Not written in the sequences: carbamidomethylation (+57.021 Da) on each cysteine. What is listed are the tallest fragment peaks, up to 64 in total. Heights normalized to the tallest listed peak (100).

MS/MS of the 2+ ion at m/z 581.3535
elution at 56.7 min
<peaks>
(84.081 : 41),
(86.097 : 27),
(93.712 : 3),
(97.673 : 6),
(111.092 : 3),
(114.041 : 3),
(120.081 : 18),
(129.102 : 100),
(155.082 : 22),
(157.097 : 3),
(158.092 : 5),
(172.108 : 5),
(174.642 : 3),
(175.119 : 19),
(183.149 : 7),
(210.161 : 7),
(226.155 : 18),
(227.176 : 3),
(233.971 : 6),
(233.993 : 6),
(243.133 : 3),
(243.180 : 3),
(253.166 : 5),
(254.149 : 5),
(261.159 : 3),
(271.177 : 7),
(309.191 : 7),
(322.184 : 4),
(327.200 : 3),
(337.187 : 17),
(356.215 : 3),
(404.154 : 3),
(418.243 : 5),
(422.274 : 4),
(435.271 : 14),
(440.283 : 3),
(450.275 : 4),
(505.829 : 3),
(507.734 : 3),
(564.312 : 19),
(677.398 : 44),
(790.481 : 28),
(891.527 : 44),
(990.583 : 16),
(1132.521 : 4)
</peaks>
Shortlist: {"[Carbamyl]-KVTILELFR": 0.99}
Modifications: carbamylation on the N-terminus
Elemental formula: C54H92N14O14
Monoisotopic mass: 1160.6917 Da
Error: +0.6 ppm
Protein match: Solute carrier family 2, facilitated glucose transporter member 1 (SLC2A1, P11166)
Protein's organism: Homo sapiens
Neutral mass: 1160.692 Da
Stretches of unproven order: none
Peak annotations: immonium K-17 (84.081); immonium L/I (86.097); immonium F (120.081); y1-17 (158.092); b1 (172.108); y1 (175.119); IL internal (227.176); LE internal (243.133); a2 (243.180); b2-18 (253.166); b2-17 (254.149); LF internal (261.159); b2 (271.177); y2 (322.184); ILE internal (356.215); y3-17 (418.243); y3 (435.271); y4 (564.312); y5 (677.398); y6 (790.481); y7 (891.527)

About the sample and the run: The sample was sourced from Homo sapiens. Sample details: material: lung tissue; clinical group: lung squamous cell carcinoma tumor; method: label-free LC-MS/MS, Q Exactive, basic reversed-phase fractionation; fraction: bRPLC fraction 09. Protein digestion was performed with trypsin. Frag. method: HCD.